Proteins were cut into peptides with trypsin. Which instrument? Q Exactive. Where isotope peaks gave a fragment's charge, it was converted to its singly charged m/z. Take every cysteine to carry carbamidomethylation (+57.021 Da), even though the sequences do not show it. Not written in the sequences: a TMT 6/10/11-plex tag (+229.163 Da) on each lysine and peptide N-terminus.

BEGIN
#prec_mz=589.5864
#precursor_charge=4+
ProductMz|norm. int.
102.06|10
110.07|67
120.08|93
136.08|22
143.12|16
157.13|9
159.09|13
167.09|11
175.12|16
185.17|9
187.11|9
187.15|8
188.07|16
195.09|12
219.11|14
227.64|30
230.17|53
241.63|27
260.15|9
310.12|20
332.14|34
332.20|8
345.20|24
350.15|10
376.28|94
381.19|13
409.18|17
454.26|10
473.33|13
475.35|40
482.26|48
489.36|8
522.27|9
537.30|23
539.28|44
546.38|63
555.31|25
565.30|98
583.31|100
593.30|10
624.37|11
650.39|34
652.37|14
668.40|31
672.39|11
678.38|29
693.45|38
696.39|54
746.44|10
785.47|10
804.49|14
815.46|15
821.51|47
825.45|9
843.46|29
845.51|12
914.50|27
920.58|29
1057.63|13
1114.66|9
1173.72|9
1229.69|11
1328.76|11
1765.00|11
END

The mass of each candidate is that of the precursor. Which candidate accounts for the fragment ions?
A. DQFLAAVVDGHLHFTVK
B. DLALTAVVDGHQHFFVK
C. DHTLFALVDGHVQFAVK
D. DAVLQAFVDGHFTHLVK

C. b and y ions matched: 3 for A, 3 for B, 17 for C and 3 for D.

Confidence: 0.99
Peak labels: 376.28 [y1], 475.35 [y2], 546.38 [y3], 693.45 [y4], 821.51 [y5], 920.58 [y6], 1057.63 [y7], 1114.66 [y8], 1229.69 [y9], 1328.76 [y10], 345.20 [b1], 482.26 [b2], 241.63 [b2++], 583.31 [b3], 696.39 [b4], 843.46 [b5], 914.50 [b6], 804.49 [y5-NH3], 565.30 [b3-H2O], 678.38 [b4-H2O], 825.45 [b5-H2O], 454.26 [a2], 555.31 [a3], 668.40 [a4], 815.46 [a5], 167.09 [int. GH-CO], 195.09 [int. GH], 219.11 [int. FA], 310.12 [int. DGH], 332.20 [int. LFA], 409.18 [int. VDGH], 110.07 [imm. H], 120.08 [imm. F], 230.17 [intact tag]